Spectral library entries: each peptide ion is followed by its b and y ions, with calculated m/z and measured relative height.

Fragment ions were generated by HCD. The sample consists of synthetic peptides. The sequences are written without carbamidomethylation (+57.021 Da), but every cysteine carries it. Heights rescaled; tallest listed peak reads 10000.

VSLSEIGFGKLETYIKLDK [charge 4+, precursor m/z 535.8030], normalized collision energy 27
147.113	800 = y1
187.108	2600 = b2
390.237	800 = y6^2
440.761	600 = y7^2
503.319	2500 = y4
505.282	400 = y8^2
516.266	700 = b5
542.315	900 = y14^3
585.329	400 = y15^3
589.329	500 = b16^3
614.340	2800 = y16^3
616.403	1500 = y5
652.035	4900 = y17^3
654.382	1300 = y11^2
681.045	4199 = y18^3
681.369	5098 = b13^2
727.916	2600 = y12^2
756.427	10000 = y13^2
779.466	700 = y6
812.969	4600 = y14^2
877.490	3000 = y15^2
880.514	500 = y7
921.006	8999 = y16^2
1009.556	700 = y8
1122.641	500 = y9

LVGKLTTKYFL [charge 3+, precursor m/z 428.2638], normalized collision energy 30
132.102	5498 = y1
213.160	3799 = b2
270.181	1300 = b3
279.170	7598 = y2
398.276	5200 = b4
442.234	1000 = y3
502.811	500 = b9^2
507.305	3301 = y8^2
511.360	300 = b5
535.816	10000 = y9^2
570.329	2800 = y4
576.345	1100 = b10^2
585.350	7300 = y10^2
612.408	300 = b6
671.376	3501 = y5
772.424	7002 = y6
841.551	300 = b8
885.508	6099 = y7
1070.625	600 = y9

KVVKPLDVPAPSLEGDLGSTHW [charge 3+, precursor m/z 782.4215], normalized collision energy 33
205.097	1075 = y1
228.171	3549 = b2
327.239	3871 = b3
342.156	10000 = y2
390.753	968 = b7^2
440.287	1936 = b8^2
443.204	2257 = y3
455.334	3118 = b4
488.813	2257 = b9^2
524.332	2257 = b10^2
530.236	1720 = y4
552.387	860 = b5
557.762	108 = y10^2
572.858	430 = b11^2
587.257	5268 = y5
601.278	108 = y11^2
616.374	645 = b12^2
649.804	5591 = y12^2
665.471	537 = b6
685.323	323 = y13^2
700.341	4084 = y6
733.849	323 = y14^2
780.498	2042 = b7
783.383	537 = y15^2
815.368	1398 = y7
823.462	108 = b16^2
872.390	5268 = y8
879.566	6236 = b8
976.619	323 = b9
1001.432	3441 = y9
1047.656	4514 = b10
1114.516	1720 = y10
1201.548	1936 = y11
1231.741	215 = b12
1298.601	2365 = y12
1369.638	215 = y13

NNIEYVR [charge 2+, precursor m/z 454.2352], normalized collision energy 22
175.119	1100 = y1
229.093	6699 = b2
274.187	1000 = y2
340.192	600 = y5^2
342.177	2300 = b3
397.214	500 = y6^2
437.251	3501 = y3
471.220	300 = b4
566.293	10000 = y4
679.377	6401 = y5
793.420	500 = y6

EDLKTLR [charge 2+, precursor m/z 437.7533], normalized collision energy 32
175.119	4500 = y1
245.077	2200 = b2
259.176	1000 = y4^2
288.203	1801 = y2
315.719	2600 = y5^2
373.232	1500 = y6^2
389.251	10000 = y3
517.346	7002 = y4
587.304	200 = b5
630.430	2600 = y5
745.457	700 = y6

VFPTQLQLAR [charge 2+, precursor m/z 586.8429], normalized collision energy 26
246.156	100 = y2
247.144	900 = b2
359.240	100 = y3
463.775	10000 = y8^2
487.299	300 = y4
537.309	700 = y9^2
600.383	500 = y5
728.441	700 = y6
829.489	600 = y7
926.542	3799 = y8
927.530	1400 = b8

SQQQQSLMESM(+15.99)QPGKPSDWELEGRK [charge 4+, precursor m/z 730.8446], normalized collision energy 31
147.113	400 = y1
216.098	1500 = b2
344.156	400 = b3
360.235	400 = y3
472.215	300 = b4
489.278	400 = y4
591.958	100 = y15^3
602.362	600 = y5
608.801	700 = y10^2
620.969	100 = y16^3
663.983	100 = y17^3
672.849	200 = y11^2
701.360	200 = y12^2
707.663	400 = y18^3
731.405	10000 = y6
745.358	200 = y19^3
749.886	2400 = y13^2
774.368	100 = y20^3
800.390	300 = b7
813.915	100 = y14^2
887.433	300 = y15^2
902.427	200 = y23^3
917.484	600 = y7
930.949	600 = y16^2
931.430	800 = b8
995.470	700 = y17^2
1060.473	100 = b9
1060.991	600 = y18^2
1117.533	200 = y19^2
1161.049	300 = y20^2
1216.596	1300 = y10
1387.629	100 = b24^2
1498.765	200 = y13

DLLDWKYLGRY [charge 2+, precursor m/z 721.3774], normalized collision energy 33
182.081	200 = y1
229.118	7798 = b2
338.182	300 = y2
342.202	1600 = b3
395.204	2100 = y3
400.227	600 = y6^2
457.229	2800 = b4
493.266	2200 = y7^2
508.288	3601 = y4
550.780	1600 = y8^2
607.322	2400 = y9^2
630.840	600 = b10^2
643.309	600 = b5
663.864	1200 = y10^2
671.351	10000 = y5
799.446	6699 = y6
934.467	500 = b7
985.525	5601 = y7
1047.551	200 = b8
1100.552	6299 = y8
1213.636	2000 = y9

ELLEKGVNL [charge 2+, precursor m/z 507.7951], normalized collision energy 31
132.102	5898 = y1
243.134	7002 = b2
246.145	3101 = y2
402.235	600 = y4
530.330	5601 = y5
659.372	6499 = y6
769.445	1600 = b7
772.456	10000 = y7
883.488	1000 = b8